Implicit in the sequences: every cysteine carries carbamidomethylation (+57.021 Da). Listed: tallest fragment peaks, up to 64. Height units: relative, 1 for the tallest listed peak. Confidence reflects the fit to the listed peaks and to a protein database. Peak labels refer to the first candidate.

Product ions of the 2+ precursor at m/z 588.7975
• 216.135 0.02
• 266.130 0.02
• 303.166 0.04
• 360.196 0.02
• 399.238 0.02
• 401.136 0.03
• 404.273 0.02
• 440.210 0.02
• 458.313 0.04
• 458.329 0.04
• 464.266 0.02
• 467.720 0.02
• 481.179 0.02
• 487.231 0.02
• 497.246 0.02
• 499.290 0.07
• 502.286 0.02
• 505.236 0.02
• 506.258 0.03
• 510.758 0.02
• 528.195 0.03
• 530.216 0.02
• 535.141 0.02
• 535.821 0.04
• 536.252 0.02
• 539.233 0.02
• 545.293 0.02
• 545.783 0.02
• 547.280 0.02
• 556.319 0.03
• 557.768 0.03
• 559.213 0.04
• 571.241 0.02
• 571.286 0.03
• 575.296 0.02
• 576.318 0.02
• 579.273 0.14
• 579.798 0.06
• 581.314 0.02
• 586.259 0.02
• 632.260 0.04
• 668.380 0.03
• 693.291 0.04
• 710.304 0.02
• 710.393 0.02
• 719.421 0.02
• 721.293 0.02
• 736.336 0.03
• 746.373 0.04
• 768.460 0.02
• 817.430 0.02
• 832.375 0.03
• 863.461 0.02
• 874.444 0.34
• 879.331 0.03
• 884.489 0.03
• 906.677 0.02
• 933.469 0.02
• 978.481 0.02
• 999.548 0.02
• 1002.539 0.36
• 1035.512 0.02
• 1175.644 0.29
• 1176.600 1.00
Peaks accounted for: 303.166: b3; 360.196: b4; 458.313: y4; 545.293: y10 2+; 556.319: y5-NH3; 579.798: precursor-H2O 2+; 586.259: b6-H2O; 832.375: b8; 874.444: y8; 1002.539: y9; 1176.600: precursor
Peptide call: SSKGDEDIGLR
Chance of being right: 90%
Molecular formula: C47H81N15O20; Calculated monoisotopic mass: 1175.5782 Da; Bond coverage: 6 of 10; Stretches of unproven order: D5-D7, G9-R11

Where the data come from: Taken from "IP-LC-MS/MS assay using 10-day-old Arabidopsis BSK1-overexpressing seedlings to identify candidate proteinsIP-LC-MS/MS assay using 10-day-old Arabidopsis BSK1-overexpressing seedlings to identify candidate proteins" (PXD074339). The sample derives from Arabidopsis thaliana. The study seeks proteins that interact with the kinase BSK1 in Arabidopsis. Recorded for this sample: material: seedlings; time: 10 days; extract: anti-GFP immunoprecipitation. The peptides come from proteins digested with trypsin. Spectra were acquired by CID fragmentation; the instrument was timsTOF Pro.